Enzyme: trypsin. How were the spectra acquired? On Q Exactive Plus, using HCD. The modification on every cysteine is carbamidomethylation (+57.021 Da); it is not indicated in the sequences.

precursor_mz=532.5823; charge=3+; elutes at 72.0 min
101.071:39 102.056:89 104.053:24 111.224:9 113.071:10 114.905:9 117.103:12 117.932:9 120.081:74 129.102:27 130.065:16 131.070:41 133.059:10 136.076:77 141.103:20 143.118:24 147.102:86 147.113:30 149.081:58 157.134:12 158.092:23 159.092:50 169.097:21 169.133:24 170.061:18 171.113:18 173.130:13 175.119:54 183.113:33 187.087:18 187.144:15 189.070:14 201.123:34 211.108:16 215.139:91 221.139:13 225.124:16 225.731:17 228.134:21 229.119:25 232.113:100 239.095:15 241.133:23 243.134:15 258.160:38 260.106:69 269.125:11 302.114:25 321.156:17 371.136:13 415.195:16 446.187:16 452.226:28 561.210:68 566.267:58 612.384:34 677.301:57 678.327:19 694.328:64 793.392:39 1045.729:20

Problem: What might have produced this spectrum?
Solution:
* CVWDIEVQNNYR (99%)

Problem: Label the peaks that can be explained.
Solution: y1 (175.119), y3 (452.226), y4 (566.267), y5 (694.328), y6 (793.392), b2 (260.106), b3 (446.187), b4 (561.210), y1-NH3 (158.092), y2-NH3 (321.156), y5-NH3 (677.301), a2 (232.113), WDI internal (415.195), Imm-Q (101.071), Imm-E (102.056), Imm-Y (136.076), Imm-W (159.092)

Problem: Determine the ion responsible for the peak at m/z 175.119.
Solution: What appears at m/z 175.119 is y1, namely the last residue (R), charge 1+.

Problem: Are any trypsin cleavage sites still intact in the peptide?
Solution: It has none.

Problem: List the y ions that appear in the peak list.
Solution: y1, y3, y4, y5 and y6.

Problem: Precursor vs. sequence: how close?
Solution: Theoretical m/z 532.5806; mass error +3.3 ppm.